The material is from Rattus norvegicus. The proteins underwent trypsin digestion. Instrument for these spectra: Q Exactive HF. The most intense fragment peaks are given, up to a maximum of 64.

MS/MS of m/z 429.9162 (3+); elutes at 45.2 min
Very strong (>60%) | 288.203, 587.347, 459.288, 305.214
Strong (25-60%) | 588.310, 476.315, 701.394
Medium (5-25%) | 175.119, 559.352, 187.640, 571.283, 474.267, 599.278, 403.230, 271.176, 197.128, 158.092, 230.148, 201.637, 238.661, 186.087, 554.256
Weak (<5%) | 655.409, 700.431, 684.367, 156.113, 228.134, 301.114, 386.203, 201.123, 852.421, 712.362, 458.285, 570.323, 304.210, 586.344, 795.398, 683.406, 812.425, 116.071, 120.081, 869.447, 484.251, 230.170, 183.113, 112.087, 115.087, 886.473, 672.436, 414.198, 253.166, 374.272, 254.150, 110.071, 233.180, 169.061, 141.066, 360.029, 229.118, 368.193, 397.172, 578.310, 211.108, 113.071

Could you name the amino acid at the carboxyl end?
R = arginine.

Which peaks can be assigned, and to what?
112.087 = R-NH3 immonium; 158.092 = y(1)-NH3; 175.119 = y(1); 186.087 = GQ internal; 201.123 = DL-CO internal; 228.134 = LN internal; 229.118 = DL internal; 271.176 = y(2)-NH3; 288.203 = y(2); 301.114 = NAD internal; 305.214 = intact tag; 374.272 = a(1); 386.203 = y(3)-NH3; 403.230 = y(3); 414.198 = LNAD internal; 459.288 = b(2); 474.267 = y(4); 559.352 = a(3); 570.323 = b(3)-NH3; 571.283 = y(5)-NH3; 587.347 = b(3); 588.310 = y(5); 672.436 = a(4); 683.406 = b(4)-NH3; 684.367 = y(6)-NH3; 700.431 = b(4); 701.394 = y(6); 812.425 = y(7)-NH3; 869.447 = y(8)-NH3; 886.473 = y(8)

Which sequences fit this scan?
* (tmtpro)-PGQLNADLR (confident)

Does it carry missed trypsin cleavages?
None were missed.

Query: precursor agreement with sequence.
Against the calculated m/z of 429.9162, the error is 0.0 ppm.